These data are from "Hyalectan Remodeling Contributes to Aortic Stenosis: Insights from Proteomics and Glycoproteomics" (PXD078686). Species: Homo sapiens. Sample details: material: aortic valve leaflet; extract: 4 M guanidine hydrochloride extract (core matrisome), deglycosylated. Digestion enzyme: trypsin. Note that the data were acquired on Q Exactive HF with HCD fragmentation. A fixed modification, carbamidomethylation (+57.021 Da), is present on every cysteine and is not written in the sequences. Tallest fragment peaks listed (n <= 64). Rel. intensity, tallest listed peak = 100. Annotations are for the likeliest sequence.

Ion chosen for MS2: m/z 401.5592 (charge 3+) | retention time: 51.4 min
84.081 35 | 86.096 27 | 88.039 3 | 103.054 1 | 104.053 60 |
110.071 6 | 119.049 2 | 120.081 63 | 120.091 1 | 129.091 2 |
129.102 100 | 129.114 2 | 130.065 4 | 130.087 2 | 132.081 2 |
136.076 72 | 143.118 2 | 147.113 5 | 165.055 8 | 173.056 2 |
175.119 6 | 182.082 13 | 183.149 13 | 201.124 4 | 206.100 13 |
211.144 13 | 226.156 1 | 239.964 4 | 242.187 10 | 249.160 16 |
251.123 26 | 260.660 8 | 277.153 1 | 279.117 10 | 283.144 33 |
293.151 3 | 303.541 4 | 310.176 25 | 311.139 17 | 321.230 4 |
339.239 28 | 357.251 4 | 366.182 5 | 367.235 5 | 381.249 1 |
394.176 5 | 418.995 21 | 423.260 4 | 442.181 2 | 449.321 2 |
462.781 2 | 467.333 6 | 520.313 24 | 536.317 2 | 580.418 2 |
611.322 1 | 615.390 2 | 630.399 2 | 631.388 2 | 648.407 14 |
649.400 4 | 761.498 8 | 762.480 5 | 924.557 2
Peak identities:
182.082 → y1
310.176 → y2
423.260 → y3
520.313 → y4
260.660 → y4^2
648.407 → y5
761.498 → y6
381.249 → y6^2
924.557 → y7
462.781 → y7^2
536.317 → y8^2
279.117 → b2
442.181 → b3
293.151 → y2-NH3
631.388 → y5-NH3
251.123 → a2
183.149 → internal PI-CO
211.144 → internal PI
226.156 → internal KP
242.187 → internal IK
249.160 → internal YI-CO
277.153 → internal YI
283.144 → internal FY-CO
311.139 → internal FY
339.239 → internal IKP
467.333 → internal KPIK
84.081 → imm K-NH3
86.096 → imm L/I
104.053 → imm M
120.081 → imm F
136.076 → imm Y
Best hit: MFYIKPIKY
How sure: 99%
Lower-ranked matches: none found
Modifications: none
Molecular formula: C61H91N11O12S
Monoisotopic mass: 1201.6569 Da
Mass error: -1.0 ppm
Measured neutral mass: 1201.656 Da
Peptide ends: one end was not made by the enzyme